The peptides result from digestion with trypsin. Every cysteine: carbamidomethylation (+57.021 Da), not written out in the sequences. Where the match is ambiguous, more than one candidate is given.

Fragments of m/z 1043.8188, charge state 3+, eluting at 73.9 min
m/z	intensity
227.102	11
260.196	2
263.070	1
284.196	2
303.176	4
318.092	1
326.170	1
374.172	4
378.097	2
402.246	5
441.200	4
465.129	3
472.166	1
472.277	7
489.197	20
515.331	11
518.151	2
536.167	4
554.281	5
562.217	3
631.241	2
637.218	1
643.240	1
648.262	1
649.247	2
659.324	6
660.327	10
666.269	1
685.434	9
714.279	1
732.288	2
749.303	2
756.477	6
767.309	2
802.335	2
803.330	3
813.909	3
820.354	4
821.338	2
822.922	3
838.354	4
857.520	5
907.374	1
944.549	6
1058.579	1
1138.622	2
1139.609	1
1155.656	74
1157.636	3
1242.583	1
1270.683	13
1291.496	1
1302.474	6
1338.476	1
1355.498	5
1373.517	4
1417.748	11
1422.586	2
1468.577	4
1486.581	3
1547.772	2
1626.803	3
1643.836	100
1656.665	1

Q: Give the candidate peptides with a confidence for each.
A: QTTM[Oxidation]TSTASDDM[Oxidation]AIPEFDPNSTAGILVQR (confidence 0.99)

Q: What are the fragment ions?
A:
303.18,y2
402.25,y3
515.33,y4
685.43,y6
756.48,y7
857.52,y8
944.55,y9
1058.58,y10
1155.66,y11
1270.68,y12
1417.75,y13
1643.84,y15
666.27,b6
767.31,b7
838.35,b8
1302.47,b12
1373.52,b13
1486.58,b14
1138.62,y11-NH3
1626.80,y15-NH3
813.91,y15-NH3^2+
562.22,b5-NH3
648.26,b6-H2O
649.25,b6-NH3
749.30,b7-H2O
820.35,b8-H2O
821.34,b8-NH3
907.37,b9-H2O
1355.50,b13-H2O
1468.58,b14-H2O
227.10,int. PE
263.07,int. DM[Oxidation]
284.20,int. GIL
318.09,int. SDD
374.17,int. PEF
378.10,int. DDM[Oxidation]
465.13,int. SDDM[Oxidation]
489.20,int. PEFD

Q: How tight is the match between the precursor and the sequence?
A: We calculate m/z 1043.8165, so the error is +2.2 ppm.